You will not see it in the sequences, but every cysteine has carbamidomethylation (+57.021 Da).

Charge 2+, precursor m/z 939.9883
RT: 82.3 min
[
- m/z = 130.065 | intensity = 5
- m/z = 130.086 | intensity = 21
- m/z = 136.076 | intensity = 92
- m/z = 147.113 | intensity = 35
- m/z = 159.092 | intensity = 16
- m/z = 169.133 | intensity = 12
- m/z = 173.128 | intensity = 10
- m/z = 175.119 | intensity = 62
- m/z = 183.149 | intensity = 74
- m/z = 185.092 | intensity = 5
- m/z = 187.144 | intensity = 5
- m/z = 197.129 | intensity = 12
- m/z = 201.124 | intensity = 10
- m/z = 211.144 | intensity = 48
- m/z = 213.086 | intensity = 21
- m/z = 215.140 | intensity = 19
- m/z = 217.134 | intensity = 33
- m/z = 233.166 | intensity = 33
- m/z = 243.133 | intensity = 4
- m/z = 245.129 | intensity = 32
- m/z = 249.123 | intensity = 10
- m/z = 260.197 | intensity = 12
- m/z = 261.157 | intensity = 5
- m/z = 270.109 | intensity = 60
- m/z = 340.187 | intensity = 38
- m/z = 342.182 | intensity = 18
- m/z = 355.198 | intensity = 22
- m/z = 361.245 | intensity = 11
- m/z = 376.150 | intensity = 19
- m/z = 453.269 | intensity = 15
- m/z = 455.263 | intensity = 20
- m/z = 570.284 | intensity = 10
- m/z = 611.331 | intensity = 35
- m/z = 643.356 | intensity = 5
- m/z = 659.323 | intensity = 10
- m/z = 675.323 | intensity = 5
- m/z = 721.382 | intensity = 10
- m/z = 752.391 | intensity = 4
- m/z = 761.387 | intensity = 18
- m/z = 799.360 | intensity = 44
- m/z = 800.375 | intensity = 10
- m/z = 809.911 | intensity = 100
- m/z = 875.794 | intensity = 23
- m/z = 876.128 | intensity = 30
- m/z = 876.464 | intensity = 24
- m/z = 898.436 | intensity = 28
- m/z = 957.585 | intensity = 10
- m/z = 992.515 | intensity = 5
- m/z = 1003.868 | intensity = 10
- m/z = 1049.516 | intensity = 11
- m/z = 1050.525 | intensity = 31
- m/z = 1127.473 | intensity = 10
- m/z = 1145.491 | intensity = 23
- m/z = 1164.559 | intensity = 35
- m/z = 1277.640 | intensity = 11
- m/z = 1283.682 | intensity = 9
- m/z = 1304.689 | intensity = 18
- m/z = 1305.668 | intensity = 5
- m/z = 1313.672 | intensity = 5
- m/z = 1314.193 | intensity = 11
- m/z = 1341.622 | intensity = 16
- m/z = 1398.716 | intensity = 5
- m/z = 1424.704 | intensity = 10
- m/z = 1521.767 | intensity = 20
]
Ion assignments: 130.086: y1-NH3, 147.113: y1, 233.166: a2, 260.197: y2, 261.157: b2, 342.182: internal FPP, 361.245: y3, 455.263: b4, 721.382: y6, 752.391: y13-H2O 2+, 761.387: y13 2+, 809.911: y14 2+, 1049.516: y9, 1164.559: y10, 1277.640: y11, 1424.704: y12, 1521.767: y13
Sequence: LFPPFIDNDVCSLTIK (prob. 99%)
Elemental formula: C87H135N19O25S
Monoisotopic mass: 1877.9597 Da
Precursor error: +1.2 ppm
Precursor neutral mass: 1877.962 Da
Residues the ladder does not order: L1-F2, N8-V10, C11-L13

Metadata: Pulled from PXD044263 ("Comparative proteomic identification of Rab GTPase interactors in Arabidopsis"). Species: Arabidopsis thaliana. Experimental condition: strain: Col-0; material: roots; treatment: naphthyl acetic acid; dose: 5 µM; time: 3 days after treatment (17 days growth); medium: 0.3x Murashige and Skoog, 1% sucrose, liquid; extract: anti-GFP co-immunoprecipitation of crosslinked microsomes. Proteins were proteolysed with trypsin. Tandem mass spectra were obtained on Q Exactive.